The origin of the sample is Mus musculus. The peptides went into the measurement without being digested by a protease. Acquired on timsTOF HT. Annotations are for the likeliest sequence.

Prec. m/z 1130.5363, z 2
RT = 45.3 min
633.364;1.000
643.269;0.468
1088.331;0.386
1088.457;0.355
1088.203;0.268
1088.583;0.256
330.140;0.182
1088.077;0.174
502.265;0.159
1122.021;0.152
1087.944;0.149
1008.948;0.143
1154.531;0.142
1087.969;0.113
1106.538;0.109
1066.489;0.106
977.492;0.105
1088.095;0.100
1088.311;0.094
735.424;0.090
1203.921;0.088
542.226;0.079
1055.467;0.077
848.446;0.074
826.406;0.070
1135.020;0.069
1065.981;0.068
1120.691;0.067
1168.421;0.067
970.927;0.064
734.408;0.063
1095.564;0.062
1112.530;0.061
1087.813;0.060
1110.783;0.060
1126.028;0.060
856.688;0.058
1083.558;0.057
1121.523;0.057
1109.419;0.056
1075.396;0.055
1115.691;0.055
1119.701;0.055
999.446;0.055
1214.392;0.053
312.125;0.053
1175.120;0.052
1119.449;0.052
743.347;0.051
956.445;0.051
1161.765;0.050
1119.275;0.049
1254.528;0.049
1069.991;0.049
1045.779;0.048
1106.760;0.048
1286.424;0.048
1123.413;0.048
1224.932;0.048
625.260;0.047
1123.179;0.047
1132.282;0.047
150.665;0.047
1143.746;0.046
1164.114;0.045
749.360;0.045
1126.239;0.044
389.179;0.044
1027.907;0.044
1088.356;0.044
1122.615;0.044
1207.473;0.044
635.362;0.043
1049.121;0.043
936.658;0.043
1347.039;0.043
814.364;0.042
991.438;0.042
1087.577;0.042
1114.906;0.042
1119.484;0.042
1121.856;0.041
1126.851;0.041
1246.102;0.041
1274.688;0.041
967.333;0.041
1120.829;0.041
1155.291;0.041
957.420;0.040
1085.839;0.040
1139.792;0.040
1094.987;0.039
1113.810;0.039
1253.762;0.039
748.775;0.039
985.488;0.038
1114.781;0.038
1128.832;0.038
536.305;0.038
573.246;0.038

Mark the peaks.
b3-H2O 312.125, b3 330.140, int. PSFG 389.179, int. PSFGI 502.265, y5 536.305, b5 542.226, b6-H2O 625.260, y6 633.364, b6 643.269, y7 734.408, y8 848.446, y9 977.492, b10 1055.467, y10 1106.538, precursor-H2O++ 1121.523, precursor-NH3++ 1122.021, b11 1154.531

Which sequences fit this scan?
NSQPDTPTDVVEENTPSFGIL
Estimated probability: 99%

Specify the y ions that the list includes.
y5, y6, y7, y8, y9 and y10.

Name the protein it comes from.
Tachykinin-3 (Tac3, P55099), residues 95 to 115.

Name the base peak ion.
m/z 633.364 is identified as y6, representing the last 6 residues (PSFGIL), charge 1+.